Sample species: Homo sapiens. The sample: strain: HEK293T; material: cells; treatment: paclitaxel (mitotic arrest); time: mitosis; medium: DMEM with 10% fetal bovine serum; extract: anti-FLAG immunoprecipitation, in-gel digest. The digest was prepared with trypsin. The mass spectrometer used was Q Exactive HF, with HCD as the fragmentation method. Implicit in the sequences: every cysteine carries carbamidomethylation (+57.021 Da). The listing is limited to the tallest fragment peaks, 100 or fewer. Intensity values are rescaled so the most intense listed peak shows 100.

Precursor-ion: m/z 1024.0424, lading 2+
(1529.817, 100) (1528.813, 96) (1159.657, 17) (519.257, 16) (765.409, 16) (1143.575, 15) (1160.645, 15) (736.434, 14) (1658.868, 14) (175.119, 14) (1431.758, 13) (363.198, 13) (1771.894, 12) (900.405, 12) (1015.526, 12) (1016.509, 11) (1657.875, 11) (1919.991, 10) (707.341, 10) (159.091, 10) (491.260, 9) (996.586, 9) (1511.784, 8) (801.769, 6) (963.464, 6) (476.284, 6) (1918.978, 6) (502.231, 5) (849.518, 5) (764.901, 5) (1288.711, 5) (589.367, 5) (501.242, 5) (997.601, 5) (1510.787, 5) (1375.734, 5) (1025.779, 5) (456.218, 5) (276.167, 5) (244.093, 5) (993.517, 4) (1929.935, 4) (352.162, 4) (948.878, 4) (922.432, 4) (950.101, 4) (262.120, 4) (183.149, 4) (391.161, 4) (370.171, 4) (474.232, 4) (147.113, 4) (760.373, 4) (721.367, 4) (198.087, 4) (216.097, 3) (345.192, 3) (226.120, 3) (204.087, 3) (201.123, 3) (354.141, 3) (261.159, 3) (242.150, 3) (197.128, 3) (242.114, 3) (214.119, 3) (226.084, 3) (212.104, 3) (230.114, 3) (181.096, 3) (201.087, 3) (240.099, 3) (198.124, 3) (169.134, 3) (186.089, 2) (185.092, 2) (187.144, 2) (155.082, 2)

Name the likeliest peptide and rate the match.
KFNEPGSQYFIFLLSTR (prob. 0.99)

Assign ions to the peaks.
  175.119 y(1)
  363.198 y(3)
  476.284 y(4)
  589.367 y(5)
  736.434 y(6)
  849.518 y(7)
  996.586 y(8)
  1159.657 y(9)
  1431.758 y(12)
  1528.813 y(13)
  764.901 y(13)++
  1657.875 y(14)
  1918.978 y(16)
  276.167 b(2)
  519.257 b(4)
  760.373 b(7)
  1771.894 b(15)
  345.192 y(3)-H2O
  1510.787 y(13)-H2O
  1511.784 y(13)-NH3
  501.242 b(4)-H2O
  502.231 b(4)-NH3
  491.260 a(4)
  1015.526 prec-NH3++
  155.082 internal PG
  198.087 internal SQ-H2O
  201.123 internal LS
  216.097 internal SQ
  226.084 internal NE-H2O
  242.114 internal PGS
  244.093 internal NE
  261.159 internal FI
  262.120 internal FN
  370.171 internal PGSQ
  391.161 internal FNE
  1529.817 y(13) M+1
  1658.868 y(14) M+1
  1919.991 y(16) M+1

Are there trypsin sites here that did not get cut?
Uncut after K1; total 1.

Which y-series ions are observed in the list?
y1, y3, y4, y5, y6, y7, y8, y9, y12, y13, y14 and y16.

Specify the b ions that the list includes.
b2, b4, b7 and b15.

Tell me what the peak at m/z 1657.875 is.
The signal at m/z 1657.875 corresponds to y(14), namely the last 14 residues (EPGSQYFIFLLSTR), charge 1+.